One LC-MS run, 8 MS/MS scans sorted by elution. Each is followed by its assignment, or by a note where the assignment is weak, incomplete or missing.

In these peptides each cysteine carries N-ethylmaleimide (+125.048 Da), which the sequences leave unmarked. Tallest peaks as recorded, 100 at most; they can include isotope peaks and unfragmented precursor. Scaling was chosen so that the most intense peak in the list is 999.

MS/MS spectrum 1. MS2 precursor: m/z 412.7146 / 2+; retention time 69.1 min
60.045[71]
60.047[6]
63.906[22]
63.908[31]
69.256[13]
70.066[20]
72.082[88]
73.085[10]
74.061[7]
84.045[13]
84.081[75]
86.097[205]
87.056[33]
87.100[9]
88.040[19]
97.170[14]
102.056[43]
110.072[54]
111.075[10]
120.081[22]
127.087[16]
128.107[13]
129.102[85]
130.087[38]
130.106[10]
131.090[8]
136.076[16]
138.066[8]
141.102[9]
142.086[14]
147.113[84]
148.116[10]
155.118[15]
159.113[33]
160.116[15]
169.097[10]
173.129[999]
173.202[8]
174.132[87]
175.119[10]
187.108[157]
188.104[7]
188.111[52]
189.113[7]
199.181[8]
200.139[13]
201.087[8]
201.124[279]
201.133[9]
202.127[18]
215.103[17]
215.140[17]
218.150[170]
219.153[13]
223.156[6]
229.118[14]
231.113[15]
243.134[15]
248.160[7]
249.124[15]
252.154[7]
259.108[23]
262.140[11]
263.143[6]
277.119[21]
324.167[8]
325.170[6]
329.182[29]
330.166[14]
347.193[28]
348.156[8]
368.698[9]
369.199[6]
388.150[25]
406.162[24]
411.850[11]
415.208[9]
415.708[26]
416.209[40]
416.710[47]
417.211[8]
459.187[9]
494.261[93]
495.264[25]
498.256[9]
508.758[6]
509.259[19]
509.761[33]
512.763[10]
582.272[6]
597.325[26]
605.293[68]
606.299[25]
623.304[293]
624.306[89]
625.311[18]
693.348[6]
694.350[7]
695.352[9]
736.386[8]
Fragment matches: 147.113 y1; 218.150 y2; 347.193 y3; 494.261 y4; 623.304 y5; 736.386 y6; 368.698 y6++; 201.124 b2; 330.166 b3; 129.102 y1-H2O; 130.087 y1-NH3; 200.139 y2-H2O; 329.182 y3-H2O; 605.293 y5-H2O; 60.045 a1; 173.129 a2; 201.087 int(EA); 215.140 int(LE-CO); 243.134 int(LE); 249.124 int(EF-CO); 259.108 int(EF-H2O); 277.119 int(EF); 348.156 int(FEA); 388.150 int(EFE-H2O); 406.162 int(EFE); 84.045 imm E-H2O; 84.081 imm K-NH3; 86.097 imm L/I; 102.056 imm E; 120.081 imm F; 87.100 imm L/I iso1; 130.106 y1-H2O iso1; 131.090 y1-NH3 iso1; 148.116 y1 iso1; 174.132 a2 iso1; 202.127 b2 iso1; 219.153 y2 iso1; 369.199 y6++ iso1; 495.264 y4 iso1; 606.299 y5-H2O iso1; 624.306 y5 iso1; 625.311 y5 iso2
Proposed sequence: SLEFEAK picked at isotope +1 (0.99)
Cleavages seen: 6 of 6
Neutral mass: 823.415 Da (M+1 peak)

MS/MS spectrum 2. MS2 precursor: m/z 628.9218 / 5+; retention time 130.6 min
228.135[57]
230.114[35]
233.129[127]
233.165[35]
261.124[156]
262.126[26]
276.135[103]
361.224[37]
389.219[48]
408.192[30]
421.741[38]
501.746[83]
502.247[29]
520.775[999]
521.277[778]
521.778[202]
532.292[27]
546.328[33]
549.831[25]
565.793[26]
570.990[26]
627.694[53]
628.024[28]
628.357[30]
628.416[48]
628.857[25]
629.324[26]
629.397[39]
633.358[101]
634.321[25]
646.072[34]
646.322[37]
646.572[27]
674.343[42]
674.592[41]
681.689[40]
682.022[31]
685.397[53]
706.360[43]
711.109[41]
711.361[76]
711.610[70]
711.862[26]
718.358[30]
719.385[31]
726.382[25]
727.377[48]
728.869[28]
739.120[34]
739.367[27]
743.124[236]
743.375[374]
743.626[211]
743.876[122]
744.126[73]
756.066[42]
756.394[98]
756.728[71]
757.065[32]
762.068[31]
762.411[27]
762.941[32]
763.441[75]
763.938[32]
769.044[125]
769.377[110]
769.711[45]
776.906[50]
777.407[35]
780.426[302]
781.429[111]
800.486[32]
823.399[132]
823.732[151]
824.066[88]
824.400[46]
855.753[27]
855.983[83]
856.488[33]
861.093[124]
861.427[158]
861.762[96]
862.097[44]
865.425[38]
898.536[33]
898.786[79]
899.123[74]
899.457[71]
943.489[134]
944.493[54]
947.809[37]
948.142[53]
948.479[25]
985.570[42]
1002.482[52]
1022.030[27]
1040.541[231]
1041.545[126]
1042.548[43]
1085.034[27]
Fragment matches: 532.292 y4; 718.358 y6; 865.425 y7; 1002.482 y8; 501.746 y8++; 565.793 y9++; 634.321 y10++; 726.382 y12++; 776.906 y13++; 769.044 y19+++; 823.399 y20+++; 861.093 y21+++; 898.786 y22+++; 947.809 y23+++; 228.135 b3; 502.247 y8++ iso1; 769.377 y19+++ iso1; 769.711 y19+++ iso2; 777.407 y13++ iso1; 823.732 y20+++ iso1; 824.066 y20+++ iso2; 824.400 y20+++ iso3; 861.427 y21+++ iso1; 861.762 y21+++ iso2; 862.097 y21+++ iso3; 899.123 y22+++ iso1; 899.457 y22+++ iso2; 948.142 y23+++ iso1; 948.479 y23+++ iso2
Proposed sequence: AVGAFILYHDKENETAIHKHFADM[+15.9949]LPR picked at isotope +1 (0.99)
Cleavages seen: 14 of 26
Neutral mass: 3139.573 Da (M+1 peak)

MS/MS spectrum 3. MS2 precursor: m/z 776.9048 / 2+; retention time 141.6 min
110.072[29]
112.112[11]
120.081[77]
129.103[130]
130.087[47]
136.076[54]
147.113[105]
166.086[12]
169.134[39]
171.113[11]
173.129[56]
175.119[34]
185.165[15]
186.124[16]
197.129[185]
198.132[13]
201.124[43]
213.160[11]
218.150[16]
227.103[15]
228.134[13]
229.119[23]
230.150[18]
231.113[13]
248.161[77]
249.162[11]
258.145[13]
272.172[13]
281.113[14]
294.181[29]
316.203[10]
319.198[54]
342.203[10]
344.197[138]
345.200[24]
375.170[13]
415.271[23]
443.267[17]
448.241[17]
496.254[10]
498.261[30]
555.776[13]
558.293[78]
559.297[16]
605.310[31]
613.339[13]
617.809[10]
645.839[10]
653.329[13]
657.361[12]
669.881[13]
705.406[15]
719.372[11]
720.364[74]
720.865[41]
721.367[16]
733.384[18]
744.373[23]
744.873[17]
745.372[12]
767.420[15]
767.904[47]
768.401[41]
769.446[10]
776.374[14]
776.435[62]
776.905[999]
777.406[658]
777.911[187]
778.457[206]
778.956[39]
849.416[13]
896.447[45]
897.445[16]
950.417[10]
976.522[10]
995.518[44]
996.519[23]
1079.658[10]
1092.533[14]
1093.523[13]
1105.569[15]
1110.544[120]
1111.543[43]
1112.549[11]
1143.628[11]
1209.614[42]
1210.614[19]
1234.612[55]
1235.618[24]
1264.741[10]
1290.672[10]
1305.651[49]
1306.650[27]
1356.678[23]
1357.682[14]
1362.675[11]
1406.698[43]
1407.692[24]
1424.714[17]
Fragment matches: 147.113 y1; 248.161 y2; 319.198 y3; 448.241 y4; 733.384 y6; 896.447 y7; 995.518 y8; 498.261 y8++; 1110.544 y9; 555.776 y9++; 1209.614 y10; 605.310 y10++; 1356.678 y11; 197.129 b2; 344.197 b3; 443.267 b4; 558.293 b5; 657.361 b6; 976.522 b8; 1105.569 b9; 1234.612 b10; 617.809 b10++; 1305.651 b11; 653.329 b11++; 1406.698 b12; 129.103 y1-H2O; 130.087 y1-NH3; 230.150 y2-H2O; 1092.533 y9-H2O; 112.112 a1; 169.134 a2; 316.203 a3; 415.271 a4; 767.904 p-H2O++; 776.905 p++; 120.081 imm F; 136.076 imm Y; 198.132 b2 iso1; 249.162 y2 iso1; 345.200 b3 iso1; 559.297 b5 iso1; 768.401 p-H2O++ iso1; 777.406 p++ iso1; 777.911 p++ iso2; 897.445 y7 iso1; 996.519 y8 iso1; 1111.543 y9 iso1; 1112.549 y9 iso2; 1210.614 y10 iso1; 1235.618 b10 iso1; 1306.650 b11 iso1; 1357.682 y11 iso1; 1407.692 b12 iso1
Proposed sequence: [+26.0157]-IGFVDVYREEATK (0.60)
Neutral mass: 1551.795 Da

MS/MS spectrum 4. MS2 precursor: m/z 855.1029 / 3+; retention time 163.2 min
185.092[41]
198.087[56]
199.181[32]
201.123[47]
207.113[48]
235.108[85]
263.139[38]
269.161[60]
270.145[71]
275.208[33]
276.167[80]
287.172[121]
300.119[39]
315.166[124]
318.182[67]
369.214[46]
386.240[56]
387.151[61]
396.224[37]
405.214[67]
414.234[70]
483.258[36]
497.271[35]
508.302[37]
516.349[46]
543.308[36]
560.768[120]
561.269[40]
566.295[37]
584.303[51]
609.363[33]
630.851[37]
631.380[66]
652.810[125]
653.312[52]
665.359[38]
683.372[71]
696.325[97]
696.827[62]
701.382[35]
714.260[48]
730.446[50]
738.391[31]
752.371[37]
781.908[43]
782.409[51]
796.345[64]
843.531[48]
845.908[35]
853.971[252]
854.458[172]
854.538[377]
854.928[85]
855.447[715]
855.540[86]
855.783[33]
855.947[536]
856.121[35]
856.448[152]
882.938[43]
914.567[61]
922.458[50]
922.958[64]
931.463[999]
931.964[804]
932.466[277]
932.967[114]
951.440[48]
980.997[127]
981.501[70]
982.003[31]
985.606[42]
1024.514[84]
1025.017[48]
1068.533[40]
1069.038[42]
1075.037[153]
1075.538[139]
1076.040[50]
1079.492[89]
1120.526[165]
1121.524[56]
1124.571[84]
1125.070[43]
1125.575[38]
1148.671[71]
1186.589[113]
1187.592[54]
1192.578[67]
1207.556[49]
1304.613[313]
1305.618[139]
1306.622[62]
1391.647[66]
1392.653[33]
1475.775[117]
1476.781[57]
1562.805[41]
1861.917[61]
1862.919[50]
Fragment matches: 275.208 y2; 516.349 y4; 631.380 y5; 730.446 y6; 843.531 y7; 914.567 y8; 985.606 y9; 1148.671 y10; 1475.775 y13; 738.391 y13++; 1562.805 y14; 781.908 y14++; 882.938 y16++; 1861.917 y17; 931.463 y17++; 980.997 y18++; 1024.514 y19++; 1075.037 y20++; 1124.571 y21++; 315.166 b4; 414.234 b5; 701.382 b8; 386.240 y3-NH3; 922.458 y17-H2O++; 922.958 y17-NH3++; 198.087 b3-H2O; 396.224 b5-H2O; 497.271 b6-H2O; 584.303 b7-H2O; 683.372 b8-H2O; 287.172 a4; 185.092 int(PS); 201.123 int(VT); 207.113 int(YA-CO); 235.108 int(YA); 300.119 int(PSD); 387.151 int(PSDS); 782.409 y14++ iso1; 931.964 y17++ iso1; 932.466 y17++ iso2; 932.967 y17++ iso3; 981.501 y18++ iso1; 982.003 y18++ iso2; 1025.017 y19++ iso1; 1075.538 y20++ iso1; 1076.040 y20++ iso2; 1125.070 y21++ iso1; 1125.575 y21++ iso2; 1476.781 y13 iso1; 1862.919 y17 iso1
Proposed sequence: GTGVVTSVPSDSPDDYAALVDLQKK picked at isotope +1 (0.99)
Cleavages seen: 16 of 24
Neutral mass: 2562.287 Da (M+1 peak)

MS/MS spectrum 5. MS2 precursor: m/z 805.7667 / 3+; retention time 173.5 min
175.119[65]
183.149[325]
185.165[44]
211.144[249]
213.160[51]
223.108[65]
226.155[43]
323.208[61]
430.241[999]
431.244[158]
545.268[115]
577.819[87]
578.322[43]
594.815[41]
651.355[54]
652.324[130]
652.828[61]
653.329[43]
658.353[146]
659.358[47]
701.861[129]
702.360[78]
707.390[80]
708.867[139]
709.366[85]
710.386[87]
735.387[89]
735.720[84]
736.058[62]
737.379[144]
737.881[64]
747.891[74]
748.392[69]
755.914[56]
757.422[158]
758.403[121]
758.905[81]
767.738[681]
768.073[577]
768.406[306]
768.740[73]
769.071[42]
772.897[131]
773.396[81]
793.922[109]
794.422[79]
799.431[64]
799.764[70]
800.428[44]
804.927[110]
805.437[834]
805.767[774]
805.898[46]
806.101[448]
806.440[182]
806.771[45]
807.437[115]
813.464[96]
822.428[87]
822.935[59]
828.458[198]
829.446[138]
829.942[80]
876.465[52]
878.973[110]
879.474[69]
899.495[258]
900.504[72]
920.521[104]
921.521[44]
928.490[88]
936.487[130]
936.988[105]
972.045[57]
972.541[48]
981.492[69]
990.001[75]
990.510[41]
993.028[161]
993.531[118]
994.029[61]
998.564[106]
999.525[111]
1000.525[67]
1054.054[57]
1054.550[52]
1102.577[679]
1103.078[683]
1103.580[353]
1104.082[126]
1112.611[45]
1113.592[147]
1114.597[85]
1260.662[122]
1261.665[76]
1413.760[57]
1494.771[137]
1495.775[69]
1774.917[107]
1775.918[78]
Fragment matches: 175.119 y1; 430.241 y4; 545.268 y5; 658.353 y6; 757.422 y7; 828.458 y8; 899.495 y9; 998.564 y10; 1113.592 y11; 1260.662 y12; 1494.771 y14; 747.891 y14++; 990.001 y18++; 1054.054 y19++; 1102.577 y20++; 735.387 y20+++; 767.738 y21+++; 211.144 b2; 920.521 b8; 577.819 b10++; 651.355 b11++; 708.867 b12++; 758.403 b13++; 793.922 b14++; 829.446 b15++; 878.973 b16++; 993.028 b18++; 981.492 y18-NH3++; 183.149 a2; 799.431 p-H2O+++; 805.437 p+++; 185.165 int(VL-CO); 213.160 int(VL); 226.155 int(PK); 323.208 int(PPK); 710.386 int(PKQENL); 431.244 y4 iso1; 578.322 b10++ iso1; 659.358 y6 iso1; 709.366 b12++ iso1; 735.720 y20+++ iso1; 736.058 y20+++ iso2; 748.392 y14++ iso1; 758.905 b13++ iso1; 768.073 y21+++ iso1; 768.406 y21+++ iso2; 768.740 y21+++ iso3; 794.422 b14++ iso1; 799.764 p-H2O+++ iso1; 805.767 p+++ iso1; 806.101 p+++ iso2; 806.440 p+++ iso3; 829.942 b15++ iso1; 879.474 b16++ iso1; 900.504 y9 iso1; 921.521 b8 iso1; 990.510 y18++ iso1; 993.531 b18++ iso1; 994.029 b18++ iso2; 1054.550 y19++ iso1; 1103.078 y20++ iso1; 1103.580 y20++ iso2; 1104.082 y20++ iso3; 1114.597 y11 iso1; 1261.665 y12 iso1; 1495.775 y14 iso1
Proposed sequence: LPPKQENLPHFDVAAVLDPASR picked at isotope +1 (0.99)
Cleavages seen: 15 of 21
Neutral mass: 2414.278 Da (M+1 peak)

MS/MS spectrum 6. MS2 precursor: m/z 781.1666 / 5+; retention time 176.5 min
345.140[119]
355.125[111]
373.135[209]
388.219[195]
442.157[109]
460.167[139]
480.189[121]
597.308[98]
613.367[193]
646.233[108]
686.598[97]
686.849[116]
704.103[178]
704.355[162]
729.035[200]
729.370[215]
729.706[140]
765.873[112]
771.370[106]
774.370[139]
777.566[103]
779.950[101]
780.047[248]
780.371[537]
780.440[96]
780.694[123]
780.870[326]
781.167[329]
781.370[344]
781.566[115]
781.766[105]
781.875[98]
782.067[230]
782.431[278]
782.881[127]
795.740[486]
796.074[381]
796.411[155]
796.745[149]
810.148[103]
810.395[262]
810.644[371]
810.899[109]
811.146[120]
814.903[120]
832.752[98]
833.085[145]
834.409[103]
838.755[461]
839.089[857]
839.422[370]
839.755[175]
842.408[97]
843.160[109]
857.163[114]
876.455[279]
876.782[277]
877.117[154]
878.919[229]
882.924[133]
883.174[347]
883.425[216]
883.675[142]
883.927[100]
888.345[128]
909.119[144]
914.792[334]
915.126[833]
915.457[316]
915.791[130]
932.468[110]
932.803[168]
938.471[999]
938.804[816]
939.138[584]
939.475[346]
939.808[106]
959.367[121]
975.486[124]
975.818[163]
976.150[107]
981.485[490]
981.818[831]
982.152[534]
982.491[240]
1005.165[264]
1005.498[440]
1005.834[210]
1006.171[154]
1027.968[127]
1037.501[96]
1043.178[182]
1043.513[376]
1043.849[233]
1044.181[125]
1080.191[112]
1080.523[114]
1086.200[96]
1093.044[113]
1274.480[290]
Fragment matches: 388.219 y4; 613.367 y6; 765.873 y15++; 834.409 y16++; 1093.044 y20++; 729.035 y20+++; 795.740 y22+++; 838.755 y23+++; 876.455 y24+++; 914.792 y25+++; 938.471 y26+++; 981.485 y27+++; 1005.165 y28+++; 1043.178 y29+++; 373.135 b4; 460.167 b5; 646.233 b7; 959.367 b10; 1274.480 b13; 355.125 b4-H2O; 442.157 b5-H2O; 345.140 a4; 777.566 p-NH3^5; 729.370 y20+++ iso1; 729.706 y20+++ iso2; 796.074 y22+++ iso1; 796.411 y22+++ iso2; 796.745 y22+++ iso3; 839.089 y23+++ iso1; 839.422 y23+++ iso2; 839.755 y23+++ iso3; 876.782 y24+++ iso1; 877.117 y24+++ iso2; 915.126 y25+++ iso1; 915.457 y25+++ iso2; 915.791 y25+++ iso3; 938.804 y26+++ iso1; 939.138 y26+++ iso2; 939.475 y26+++ iso3; 981.818 y27+++ iso1; 982.152 y27+++ iso2; 982.491 y27+++ iso3; 1005.498 y28+++ iso1; 1005.834 y28+++ iso2; 1006.171 y28+++ iso3; 1043.513 y29+++ iso1; 1043.849 y29+++ iso2; 1044.181 y29+++ iso3
Proposed sequence: AGDESGEQNAEADIESLFEKLHSDKNESGEAPKPGSK picked at isotope +1 (0.99)
Cleavages seen: 16 of 36
Neutral mass: 3900.797 Da (M+1 peak)

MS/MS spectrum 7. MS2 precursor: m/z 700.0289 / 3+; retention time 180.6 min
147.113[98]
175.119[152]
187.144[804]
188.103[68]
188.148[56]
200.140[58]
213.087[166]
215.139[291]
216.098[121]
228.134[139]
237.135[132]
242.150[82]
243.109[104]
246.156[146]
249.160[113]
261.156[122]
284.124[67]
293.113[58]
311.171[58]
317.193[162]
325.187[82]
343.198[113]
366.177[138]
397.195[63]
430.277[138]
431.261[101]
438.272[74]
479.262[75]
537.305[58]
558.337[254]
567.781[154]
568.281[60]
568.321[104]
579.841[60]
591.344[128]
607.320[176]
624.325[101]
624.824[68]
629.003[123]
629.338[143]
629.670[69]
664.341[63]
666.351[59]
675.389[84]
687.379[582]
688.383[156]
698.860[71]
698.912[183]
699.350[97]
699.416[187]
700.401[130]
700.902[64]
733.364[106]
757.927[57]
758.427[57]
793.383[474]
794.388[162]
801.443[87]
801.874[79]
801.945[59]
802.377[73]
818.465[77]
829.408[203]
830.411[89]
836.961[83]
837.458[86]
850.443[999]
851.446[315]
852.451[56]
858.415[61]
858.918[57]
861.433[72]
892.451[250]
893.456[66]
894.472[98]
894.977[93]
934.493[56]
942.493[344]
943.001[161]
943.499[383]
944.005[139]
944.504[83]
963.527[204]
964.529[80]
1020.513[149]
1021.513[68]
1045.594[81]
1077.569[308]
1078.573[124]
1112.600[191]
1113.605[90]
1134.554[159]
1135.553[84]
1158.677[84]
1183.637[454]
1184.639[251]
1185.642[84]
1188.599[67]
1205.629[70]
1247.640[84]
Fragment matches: 175.119 y1; 246.156 y2; 317.193 y3; 430.277 y4; 558.337 y5; 687.379 y6; 850.443 y7; 963.527 y8; 1077.569 y9; 1205.629 y10; 237.135 b2; 366.177 b3; 479.262 b4; 607.320 b5; 664.341 b6; 793.383 b7; 397.195 b7++; 892.451 b8; 1020.513 b9; 1134.554 b10; 567.781 b10++; 1247.640 b11; 624.325 b11++; 1188.599 y10-NH3; 200.140 int(VQ-CO); 228.134 int(VQ); 242.150 int(LQ); 243.109 int(QN); 293.113 int(YE); 568.281 b10++ iso1; 624.824 b11++ iso1; 688.383 y6 iso1; 794.388 b7 iso1; 851.446 y7 iso1; 852.451 y7 iso2; 893.456 b8 iso1; 964.529 y8 iso1; 1021.513 b9 iso1; 1078.573 y9 iso1; 1135.553 b10 iso1
Proposed sequence: VHELQGEVQNLYEQLAAR picked at isotope +1 (0.99)
Cleavages seen: 16 of 17
Neutral mass: 2097.065 Da (M+1 peak)

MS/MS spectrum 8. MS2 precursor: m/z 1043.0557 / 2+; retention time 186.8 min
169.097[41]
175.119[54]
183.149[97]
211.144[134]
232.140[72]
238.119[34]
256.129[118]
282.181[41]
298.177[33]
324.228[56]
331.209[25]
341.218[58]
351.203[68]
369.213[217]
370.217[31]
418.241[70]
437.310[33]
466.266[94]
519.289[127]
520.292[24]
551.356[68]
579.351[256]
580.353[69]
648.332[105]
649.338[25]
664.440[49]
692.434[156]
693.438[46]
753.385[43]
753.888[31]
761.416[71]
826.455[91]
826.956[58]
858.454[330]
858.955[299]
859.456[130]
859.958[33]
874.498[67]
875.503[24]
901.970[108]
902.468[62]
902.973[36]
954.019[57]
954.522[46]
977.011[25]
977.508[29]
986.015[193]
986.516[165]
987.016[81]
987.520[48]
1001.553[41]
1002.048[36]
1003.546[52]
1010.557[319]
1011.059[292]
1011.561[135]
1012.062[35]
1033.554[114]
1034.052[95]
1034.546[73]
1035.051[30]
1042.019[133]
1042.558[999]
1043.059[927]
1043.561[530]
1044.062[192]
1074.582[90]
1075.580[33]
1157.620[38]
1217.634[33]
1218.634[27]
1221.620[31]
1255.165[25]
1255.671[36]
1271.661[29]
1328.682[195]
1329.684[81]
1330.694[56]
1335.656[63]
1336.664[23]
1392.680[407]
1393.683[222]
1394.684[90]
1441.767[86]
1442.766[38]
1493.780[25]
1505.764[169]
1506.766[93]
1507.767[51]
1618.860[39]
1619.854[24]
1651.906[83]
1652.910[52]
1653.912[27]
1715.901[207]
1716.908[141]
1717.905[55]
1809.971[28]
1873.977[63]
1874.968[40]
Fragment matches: 175.119 y1; 232.140 y2; 331.209 y3; 418.241 y4; 519.289 y5; 648.332 y6; 761.416 y7; 874.498 y8; 1003.546 y9; 1074.582 y10; 1221.620 y11; 1335.656 y12; 1392.680 y13; 1505.764 y14; 753.385 y14++; 1618.860 y15; 1715.901 y16; 858.454 y16++; 901.970 y17++; 1873.977 y18; 986.015 y19++; 211.144 b2; 282.181 b3; 369.213 b4; 466.266 b5; 579.351 b6; 692.434 b7; 1157.620 y11-CH4SO; 1271.661 y12-CH4SO; 1328.682 y13-CH4SO; 1441.767 y14-CH4SO; 1651.906 y16-CH4SO; 826.455 y16-CH4SO++; 1809.971 y18-CH4SO; 954.019 y19-CH4SO++; 977.011 y19-H2O++; 351.203 b4-H2O; 183.149 a2; 341.218 a4; 551.356 a6; 664.440 a7; 1010.557 p-CH4SO++; 1033.554 p-H2O++; 1042.558 p++; 169.097 int(PA); 238.119 int(PAS-H2O); 256.129 int(PAS); 298.177 int(SPI); 324.228 int(PII); 370.217 b4 iso1; 520.292 y5 iso1; 580.353 b6 iso1; 649.338 y6 iso1; 693.438 b7 iso1; 753.888 y14++ iso1; 826.956 y16-CH4SO++ iso1; 858.955 y16++ iso1; 859.456 y16++ iso2; 859.958 y16++ iso3; 875.503 y8 iso1; 902.468 y17++ iso1; 902.973 y17++ iso2; 954.522 y19-CH4SO++ iso1; 977.508 y19-H2O++ iso1; 986.516 y19++ iso1; 987.016 y19++ iso2; 987.520 y19++ iso3; 1011.059 p-CH4SO++ iso1; 1011.561 p-CH4SO++ iso2; 1012.062 p-CH4SO++ iso3; 1034.052 p-H2O++ iso1; 1034.546 p-H2O++ iso2; 1035.051 p-H2O++ iso3; 1043.059 p++ iso1; 1043.561 p++ iso2; 1044.062 p++ iso3; 1075.580 y10 iso1; 1329.684 y13-CH4SO iso1; 1330.694 y13-CH4SO iso2; 1336.664 y12 iso1; 1393.683 y13 iso1; 1394.684 y13 iso2; 1442.766 y14-CH4SO iso1; 1506.766 y14 iso1; 1507.767 y14 iso2; 1619.854 y15 iso1; 1652.910 y16-CH4SO iso1; 1653.912 y16-CH4SO iso2; 1716.908 y16 iso1; 1717.905 y16 iso2; 1874.968 y18 iso1
Proposed sequence: IPASPIIGNM[+15.9949]AELLETSVGR picked at isotope +1 (0.99)
Cleavages seen: 19 of 19
Neutral mass: 2084.097 Da (M+1 peak)

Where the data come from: The sample is from Drosophila melanogaster. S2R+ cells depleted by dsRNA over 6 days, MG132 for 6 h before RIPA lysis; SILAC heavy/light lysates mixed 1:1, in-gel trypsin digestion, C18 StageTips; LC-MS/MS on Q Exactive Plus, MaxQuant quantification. Sample conditions: strain: S2R+; material: cells; genotype: control knockdown (lacZ dsRNA). Cleaved with trypsin. These are HCD spectra acquired on Q Exactive Plus.